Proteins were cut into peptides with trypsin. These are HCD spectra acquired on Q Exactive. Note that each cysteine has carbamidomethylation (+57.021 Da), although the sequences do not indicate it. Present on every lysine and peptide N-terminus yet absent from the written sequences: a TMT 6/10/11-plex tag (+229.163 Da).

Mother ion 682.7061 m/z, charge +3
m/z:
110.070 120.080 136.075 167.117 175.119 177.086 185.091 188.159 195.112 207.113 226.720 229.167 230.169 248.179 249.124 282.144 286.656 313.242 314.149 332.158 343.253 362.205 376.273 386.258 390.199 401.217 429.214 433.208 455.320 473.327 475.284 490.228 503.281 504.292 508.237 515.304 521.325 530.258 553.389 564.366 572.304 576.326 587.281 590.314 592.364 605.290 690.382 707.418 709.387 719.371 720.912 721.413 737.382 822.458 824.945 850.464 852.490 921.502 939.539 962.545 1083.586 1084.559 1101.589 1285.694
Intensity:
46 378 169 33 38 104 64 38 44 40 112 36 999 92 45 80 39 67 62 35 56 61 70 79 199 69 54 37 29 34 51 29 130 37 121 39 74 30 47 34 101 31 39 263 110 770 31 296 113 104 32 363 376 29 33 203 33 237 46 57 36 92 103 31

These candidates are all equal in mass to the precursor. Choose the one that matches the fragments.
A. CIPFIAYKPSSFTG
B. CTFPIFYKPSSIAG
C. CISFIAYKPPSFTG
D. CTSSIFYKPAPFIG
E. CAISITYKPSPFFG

Which one? C, CISFIAYKPPSFTG.

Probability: 0.99
Peaks accounted for:
- 177.086: y2
- 508.237: y5
- 605.290: y6
- 962.545: y7
- 390.199: b1
- 503.281: b2
- 590.314: b3
- 737.382: b4
- 850.464: b5
- 921.502: b6
- 1084.559: b7
- 721.413: b8^2
- 490.228: y5-H2O
- 587.281: y6-H2O
- 572.304: b3-H2O
- 719.371: b4-H2O
- 362.205: a1
- 475.284: a2
- 709.387: a4
- 167.117: int(PP-CO)
- 185.091: int(PS)
- 195.112: int(PP)
- 249.124: int(FT)
- 282.144: int(PPS)
- 314.149: int(PSF-H2O)
- 332.158: int(PSF)
- 429.214: int(PPSF)
- 433.208: int(PSFT)
- 455.320: int(KP)
- 521.325: int(YK)
- 530.258: int(PPSFT)
- 592.364: int(AYK)
- 120.080: imm F
- 136.075: imm Y
- 230.169: tag ion
- 504.292: b2 13C